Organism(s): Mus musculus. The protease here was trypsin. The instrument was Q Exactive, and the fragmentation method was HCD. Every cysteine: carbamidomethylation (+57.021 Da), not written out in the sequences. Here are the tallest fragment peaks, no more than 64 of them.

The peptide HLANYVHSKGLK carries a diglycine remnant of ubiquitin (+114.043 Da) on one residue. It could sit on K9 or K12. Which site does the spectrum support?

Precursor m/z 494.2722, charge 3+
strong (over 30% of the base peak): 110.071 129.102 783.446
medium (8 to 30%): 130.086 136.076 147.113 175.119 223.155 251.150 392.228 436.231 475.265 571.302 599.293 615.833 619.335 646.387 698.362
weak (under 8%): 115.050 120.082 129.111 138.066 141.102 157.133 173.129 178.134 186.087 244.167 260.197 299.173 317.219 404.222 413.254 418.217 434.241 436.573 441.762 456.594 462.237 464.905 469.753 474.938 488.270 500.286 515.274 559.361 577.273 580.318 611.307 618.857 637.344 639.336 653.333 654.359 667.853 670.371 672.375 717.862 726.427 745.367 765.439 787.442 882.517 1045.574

Modification at K9 explains y1 at 147.113, y3 at 317.219 and b11++ at 667.853; modification at K12 does not. Position of the modification: K9. Written out: HLANYVHSK(gg)GLK.

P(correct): 0.99
Assignments: 110.071 is immonium H | 129.102 is y1-H2O | 783.446 is y6 | 251.150 is b2 | 136.076 is immonium Y | 223.155 is a2 | 646.387 is y5 | 599.293 is b5 | 436.231 is b4 | 147.113 is y1 | 130.086 is y1-NH3 | 392.228 is y6++ | 698.362 is b6 | 615.833 is y10++ | 571.302 is a5 | 672.375 is y11++ | 186.087 is int. AN | 488.270 is p-H2O+++ | 882.517 is y7 | 418.217 is b7++ | 317.219 is y3 | 670.371 is a6 | 667.853 is b11++ | 559.361 is y4 | 413.254 is int. K(gg)GL | 299.173 is int. LAN | 765.439 is y6-H2O | 580.318 is y9++ | 462.237 is int. LANY | 1045.574 is y8 | 260.197 is y2 | 611.307 is b10++ | 500.286 is int. SK(gg)GL | 441.762 is y7++